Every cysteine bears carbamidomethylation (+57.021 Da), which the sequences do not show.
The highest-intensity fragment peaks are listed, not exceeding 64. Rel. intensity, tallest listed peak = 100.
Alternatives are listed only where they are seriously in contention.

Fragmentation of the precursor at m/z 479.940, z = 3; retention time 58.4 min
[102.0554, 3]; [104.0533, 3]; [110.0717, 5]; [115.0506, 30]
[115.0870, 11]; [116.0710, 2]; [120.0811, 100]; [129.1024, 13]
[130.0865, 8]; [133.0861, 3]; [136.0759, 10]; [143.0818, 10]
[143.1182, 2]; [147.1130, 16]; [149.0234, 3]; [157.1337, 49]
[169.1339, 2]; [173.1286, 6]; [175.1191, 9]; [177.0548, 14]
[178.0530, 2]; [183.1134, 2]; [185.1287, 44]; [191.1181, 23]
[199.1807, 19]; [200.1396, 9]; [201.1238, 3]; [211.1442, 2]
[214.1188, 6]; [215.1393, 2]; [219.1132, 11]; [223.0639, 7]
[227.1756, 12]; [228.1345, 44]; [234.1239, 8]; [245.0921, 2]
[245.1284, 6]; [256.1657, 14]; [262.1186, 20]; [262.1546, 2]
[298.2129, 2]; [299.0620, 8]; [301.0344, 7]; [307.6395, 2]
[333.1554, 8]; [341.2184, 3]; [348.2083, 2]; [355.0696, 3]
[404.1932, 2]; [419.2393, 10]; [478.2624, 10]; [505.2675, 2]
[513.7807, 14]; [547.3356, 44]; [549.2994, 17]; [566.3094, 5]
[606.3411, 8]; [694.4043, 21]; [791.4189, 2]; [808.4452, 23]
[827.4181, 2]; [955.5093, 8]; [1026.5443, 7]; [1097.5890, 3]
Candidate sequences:
1. [Carbamyl]-ALLAAFNFPFRK (prob. 80%)
Observed mass: 1436.798 Da
Peak assignments: 147.1130 -> y_1; 547.3356 -> y_4; 694.4043 -> y_5; 808.4452 -> y_6; 955.5093 -> y_7; 478.2624 -> y_7^2+; 1026.5443 -> y_8; 513.7807 -> y_8^2+; 1097.5890 -> y_9; 549.2994 -> y_9^2+; 115.0506 -> b_1; 228.1345 -> b_2; 341.2184 -> b_3; 129.1024 -> y_1-H2O; 130.0865 -> y_1-NH3; 791.4189 -> y_6-NH3; 505.2675 -> y_8-NH3^2+; 200.1396 -> a_2; 115.0870 -> int. AA-CO; 143.0818 -> int. AA; 157.1337 -> int. LA-CO; 185.1287 -> int. LA; 191.1181 -> int. AF-CO; 199.1807 -> int. LL-CO; 219.1132 -> int. AF; 227.1756 -> int. LL; 234.1239 -> int. FN-CO; 245.1284 -> int. FP; 256.1657 -> int. LAA; 262.1186 -> int. FN; 298.2129 -> int. LLA; 333.1554 -> int. AFN; 404.1932 -> int. AAFN; 120.0811 -> imm(F)

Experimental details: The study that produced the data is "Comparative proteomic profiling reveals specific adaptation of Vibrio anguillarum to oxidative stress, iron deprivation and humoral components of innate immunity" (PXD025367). Sample origin: Vibrio anguillarum. Peptides were produced with trypsin as the protease. Instrument = Q Exactive; fragmentation = HCD.